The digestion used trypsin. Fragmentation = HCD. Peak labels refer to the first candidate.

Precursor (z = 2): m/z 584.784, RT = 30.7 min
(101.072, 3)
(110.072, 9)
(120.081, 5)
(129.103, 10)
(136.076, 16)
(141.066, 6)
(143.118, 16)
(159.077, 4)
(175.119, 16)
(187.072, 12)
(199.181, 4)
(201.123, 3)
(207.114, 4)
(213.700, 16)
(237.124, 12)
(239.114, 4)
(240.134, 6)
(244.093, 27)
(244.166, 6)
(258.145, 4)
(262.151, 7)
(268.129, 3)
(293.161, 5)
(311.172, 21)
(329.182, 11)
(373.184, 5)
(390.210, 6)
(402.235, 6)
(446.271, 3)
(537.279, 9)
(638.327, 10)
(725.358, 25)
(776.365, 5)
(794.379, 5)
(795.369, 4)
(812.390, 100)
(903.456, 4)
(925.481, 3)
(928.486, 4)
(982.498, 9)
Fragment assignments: y1 = 175.12; y3 = 390.21; y4 = 537.28; y5 = 638.33; y6 = 725.36; y7 = 812.39; y8 = 925.48; y9 = 982.50; b2 = 187.07; b3 = 244.09; y3-NH3 = 373.18; y7-H2O = 794.38; y7-NH3 = 795.37; a2 = 159.08; internal IS = 201.12; internal GIS-H2O = 240.13; internal GIS = 258.15; immonium Q = 101.07; immonium F = 120.08
Candidates: {"ADGISSTFSQR": "secure, 99%"}
Mods: none; Chemical formula: C48H77N15O19; Calculated monoisotopic mass: 1167.5520 Da; Matched intensity: 60%; Bonds covered: 8 of 10; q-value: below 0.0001; Protein match: Integrin alpha-4 (ITGA4, P13612); Position in protein: 407-417